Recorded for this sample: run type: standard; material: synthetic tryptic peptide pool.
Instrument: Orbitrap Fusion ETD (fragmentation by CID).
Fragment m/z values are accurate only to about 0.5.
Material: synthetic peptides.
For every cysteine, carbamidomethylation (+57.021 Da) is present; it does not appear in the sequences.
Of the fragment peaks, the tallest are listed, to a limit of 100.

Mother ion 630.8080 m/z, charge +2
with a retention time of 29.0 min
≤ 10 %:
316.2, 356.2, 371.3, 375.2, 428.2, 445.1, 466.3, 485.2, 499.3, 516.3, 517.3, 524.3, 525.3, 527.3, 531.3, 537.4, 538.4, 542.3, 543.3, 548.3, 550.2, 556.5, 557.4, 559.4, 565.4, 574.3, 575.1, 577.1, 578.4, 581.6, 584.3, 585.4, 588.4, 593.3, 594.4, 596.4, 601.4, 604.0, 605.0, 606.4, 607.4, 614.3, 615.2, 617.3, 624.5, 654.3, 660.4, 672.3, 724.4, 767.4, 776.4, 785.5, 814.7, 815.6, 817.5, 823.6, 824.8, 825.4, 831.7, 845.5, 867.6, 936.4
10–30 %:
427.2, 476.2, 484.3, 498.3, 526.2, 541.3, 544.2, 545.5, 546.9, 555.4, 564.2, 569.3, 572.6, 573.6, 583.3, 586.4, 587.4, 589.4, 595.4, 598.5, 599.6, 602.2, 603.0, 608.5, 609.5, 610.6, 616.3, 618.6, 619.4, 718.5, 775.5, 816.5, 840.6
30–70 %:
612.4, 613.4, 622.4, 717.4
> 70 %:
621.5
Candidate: EEDAVGALTEAR, 0.99
Modifications: none
Error: +1.7 ppm
Intensity explained: 30%
Bonds covered: 6 of 11
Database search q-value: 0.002
Cleavage: one end was not made by the enzyme
Order not fixed by the main ion series: E1-A4, E10-R12
Matched peaks: y3 at 375.2 | y4 at 476.2 | y5 at 589.4 | y6 at 660.4 | y7 at 717.4 | y8 at 816.5 | b4 at 445.1 | b5 at 544.2 | b6 at 601.4 | b7 at 672.3 | b8 at 785.5 | b3-18 at 356.2 | b4-18 at 427.2 | b5-18 at 526.2 | b6-18 at 583.3 | b7-18 at 654.3 | b8-18 at 767.4 | a5 at 516.3 | prec-18(2+) at 621.5 | y7 13C at 718.5 | y8 13C at 817.5